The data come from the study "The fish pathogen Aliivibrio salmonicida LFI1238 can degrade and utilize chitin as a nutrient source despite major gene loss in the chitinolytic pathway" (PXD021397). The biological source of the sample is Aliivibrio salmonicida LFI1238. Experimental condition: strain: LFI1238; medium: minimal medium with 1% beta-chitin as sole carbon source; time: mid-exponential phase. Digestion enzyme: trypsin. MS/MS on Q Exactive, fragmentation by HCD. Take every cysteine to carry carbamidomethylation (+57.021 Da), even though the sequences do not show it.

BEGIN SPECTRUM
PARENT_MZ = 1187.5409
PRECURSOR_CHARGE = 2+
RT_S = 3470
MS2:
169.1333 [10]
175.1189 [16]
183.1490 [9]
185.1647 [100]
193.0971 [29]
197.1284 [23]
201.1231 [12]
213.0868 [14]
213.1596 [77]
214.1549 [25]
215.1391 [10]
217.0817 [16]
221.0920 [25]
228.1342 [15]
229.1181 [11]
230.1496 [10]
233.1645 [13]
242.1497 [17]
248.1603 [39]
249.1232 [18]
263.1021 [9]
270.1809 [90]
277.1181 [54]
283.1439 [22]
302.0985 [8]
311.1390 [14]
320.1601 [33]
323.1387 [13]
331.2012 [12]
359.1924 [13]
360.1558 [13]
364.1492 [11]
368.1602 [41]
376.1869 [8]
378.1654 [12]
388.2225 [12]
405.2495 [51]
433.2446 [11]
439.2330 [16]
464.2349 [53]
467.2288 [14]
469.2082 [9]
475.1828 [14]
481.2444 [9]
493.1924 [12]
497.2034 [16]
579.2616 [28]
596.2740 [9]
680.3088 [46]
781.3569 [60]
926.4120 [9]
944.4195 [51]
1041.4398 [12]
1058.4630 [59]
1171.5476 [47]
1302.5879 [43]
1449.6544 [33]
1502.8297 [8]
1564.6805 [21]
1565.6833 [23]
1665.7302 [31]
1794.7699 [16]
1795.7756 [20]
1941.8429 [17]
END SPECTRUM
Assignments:
248.1603  y2 +TK
464.2349  y4 +SE
579.2616  y5 +D
680.3088  y6 +T
781.3569  y7 +T
944.4195  y8 +Y
1058.4630  y9 +N
1171.5476  y10 +L
1302.5879  y11 +M
1449.6544  y12 +F
1564.6805  y13 +D
1665.7302  y14 +T
1794.7699  y15 +E
1941.8429  y16 +F
213.1596  b2 +IV
270.1809  b3 +G
433.2446  b4 +Y
230.1496  y2-H2O
359.1924  y3-H2O
926.4120  y8-H2O
1041.4398  y9-NH3
185.1647  a2
405.2495  a4
193.0971  GY-CO internal
217.0817  TD internal
221.0920  GY internal
228.1342  LN internal
249.1232  FE-CO internal
263.1021  DF internal
277.1181  FE internal
283.1439  YF-CO internal
311.1390  YF internal
320.1601  VGY internal
360.1558  FET-H2O internal
364.1492  TDF internal
368.1602  GYF internal
378.1654  FET internal
467.2288  VGYF internal
493.1924  FETD internal
497.2034  GYFE internal
1565.6833  y13 isotope
1795.7756  y15 isotope
Leading candidate: IVGYFETDFMLNYTTDSETK
Confidence: secure
Mass error: -2.1 ppm
Bond coverage: 16 of 19
Source protein: Outer membrane protein (VSAL_I1132, B6EJ86)
Protein positions: 81-100
Protein's organism: Aliivibrio salmonicida
Measured neutral mass: 2373.067 Da
Residues whose order the peaks leave open: I1-V2, S17-E18, T19-K20